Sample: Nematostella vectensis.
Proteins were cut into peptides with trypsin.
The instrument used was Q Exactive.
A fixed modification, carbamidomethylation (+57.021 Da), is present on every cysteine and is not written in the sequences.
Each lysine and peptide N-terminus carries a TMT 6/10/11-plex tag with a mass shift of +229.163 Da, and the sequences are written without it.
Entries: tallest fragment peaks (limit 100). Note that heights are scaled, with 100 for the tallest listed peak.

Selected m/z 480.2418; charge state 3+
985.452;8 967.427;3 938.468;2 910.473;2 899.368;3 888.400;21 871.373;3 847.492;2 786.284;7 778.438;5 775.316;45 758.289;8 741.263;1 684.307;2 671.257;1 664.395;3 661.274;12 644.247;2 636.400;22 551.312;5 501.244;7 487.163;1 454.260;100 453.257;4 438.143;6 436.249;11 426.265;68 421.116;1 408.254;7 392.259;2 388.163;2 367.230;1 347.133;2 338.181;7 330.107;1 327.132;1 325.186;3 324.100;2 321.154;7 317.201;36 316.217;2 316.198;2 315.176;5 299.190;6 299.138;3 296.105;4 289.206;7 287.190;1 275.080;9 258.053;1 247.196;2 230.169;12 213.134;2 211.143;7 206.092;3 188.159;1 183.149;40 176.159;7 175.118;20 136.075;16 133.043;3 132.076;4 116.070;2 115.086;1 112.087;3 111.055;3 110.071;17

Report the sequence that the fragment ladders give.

The precursor ion at m/z 480.2418 carries charge 3+, so its neutral mass is 1437.704 Da.

In the y series, reading runs from the C-terminus and begins at water plus a proton (19.018):
y1 175.118: +156.100 = R
y2 338.181: +163.063 = Y
y3 501.244: +163.063 = Y
y4 661.274: +160.030 = C(+57.02)
y5 775.316: +114.042 = N
y6 888.400: +113.084 = L/I
y7 985.452: +97.052 = P
Taking the last y ion from MH+ leaves 453.26 = maybe H + S, after taking off the terminal +229.16; order not shown

Take a proton (1.007) as the start and read the b series from the N-terminus:
b1 317.201: +316.194 = S with the terminal +229.16
b2 454.260: +137.059 = H
b3 551.312: +97.052 = P
b4 664.395: +113.083 = L/I
b5 778.438: +114.043 = N
b6 938.468: +160.030 = C(+57.02)
Taking water and the last b ion from MH+ leaves 482.23 = unidentified residues

Assigned peptide SHPLNCYYR, theoretical mass 1437.703 Da. Caveat: nothing in these steps tells L from I.

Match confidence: 0.99
Labelled peaks:
Imm-H: 110.071
Imm-R-17: 112.087
Imm-C(cam): 133.043
Imm-Y: 136.075
y1: 175.118
int. PL-28: 183.149
int. PL: 211.143
cleaved tag: 230.169
int. NC: 275.080
a1: 289.206
int. CY-28: 296.105
int. YY-28: 299.138
b1: 317.201
y2-17: 321.154
int. CY: 324.100
int. PLN: 325.186
int. YY: 327.132
y2: 338.181
y5^2: 388.163
a2: 426.265
b2-18: 436.249
int. NCY: 438.143
b2: 454.260
int. CYY: 487.163
y3: 501.244
b3: 551.312
a4: 636.400
y4-17: 644.247
y4: 661.274
b4: 664.395
y5-17: 758.289
y5: 775.316
b5: 778.438
y6-17: 871.373
y6: 888.400
a6: 910.473
b6: 938.468
y7: 985.452